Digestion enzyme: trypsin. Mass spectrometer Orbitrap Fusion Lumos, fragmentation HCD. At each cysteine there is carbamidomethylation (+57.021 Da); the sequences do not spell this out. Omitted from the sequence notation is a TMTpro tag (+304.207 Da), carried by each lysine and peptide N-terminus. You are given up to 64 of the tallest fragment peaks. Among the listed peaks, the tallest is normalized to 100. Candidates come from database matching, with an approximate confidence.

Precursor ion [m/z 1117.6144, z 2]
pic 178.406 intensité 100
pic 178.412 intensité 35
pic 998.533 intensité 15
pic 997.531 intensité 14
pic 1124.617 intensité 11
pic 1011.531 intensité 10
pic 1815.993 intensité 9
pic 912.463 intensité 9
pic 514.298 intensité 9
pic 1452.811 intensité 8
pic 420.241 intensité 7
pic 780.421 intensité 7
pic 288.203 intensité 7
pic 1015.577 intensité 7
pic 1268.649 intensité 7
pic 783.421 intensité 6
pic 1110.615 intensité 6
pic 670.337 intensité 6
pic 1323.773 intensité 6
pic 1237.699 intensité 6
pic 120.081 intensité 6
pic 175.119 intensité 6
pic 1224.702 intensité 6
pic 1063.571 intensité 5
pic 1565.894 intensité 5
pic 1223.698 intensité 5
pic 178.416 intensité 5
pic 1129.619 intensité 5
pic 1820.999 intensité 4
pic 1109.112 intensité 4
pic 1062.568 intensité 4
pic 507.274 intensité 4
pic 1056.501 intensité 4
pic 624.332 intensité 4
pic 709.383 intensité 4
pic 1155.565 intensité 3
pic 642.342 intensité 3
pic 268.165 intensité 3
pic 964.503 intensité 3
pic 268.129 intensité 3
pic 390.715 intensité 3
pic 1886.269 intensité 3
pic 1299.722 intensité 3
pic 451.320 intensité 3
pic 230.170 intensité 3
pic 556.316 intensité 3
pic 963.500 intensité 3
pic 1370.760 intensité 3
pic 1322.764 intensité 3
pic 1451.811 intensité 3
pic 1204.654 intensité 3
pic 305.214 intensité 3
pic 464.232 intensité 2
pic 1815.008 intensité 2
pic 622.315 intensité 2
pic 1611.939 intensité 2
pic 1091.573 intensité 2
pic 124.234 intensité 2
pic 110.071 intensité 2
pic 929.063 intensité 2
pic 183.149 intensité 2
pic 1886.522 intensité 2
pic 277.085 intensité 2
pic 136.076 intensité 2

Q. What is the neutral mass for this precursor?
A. Multiplying (m/z − 1.00728) by 2 gives a neutral mass of 2233.214 Da.

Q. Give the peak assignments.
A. imm. Y (136.076), y1 (175.119), int. PLG (268.165), y2 (288.203), tag ion (305.214), b1 (420.241), b2 (507.274), y4 (514.298), a3 (642.342), b3 (670.337), b4 (783.421), b5 (912.463), y9 (997.531), y9 M+1 (998.533), b6 (1011.531), parent-NH3²⁺ (1109.112), y10 (1110.615), b7 (1124.617), y11 (1223.698), y11 M+1 (1224.702), b8 (1237.699), y12 (1322.764), y13 (1451.811)

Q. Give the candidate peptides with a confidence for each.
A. DSYIEVLLPLGSEPELR, 0.99

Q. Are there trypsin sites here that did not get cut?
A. It has none.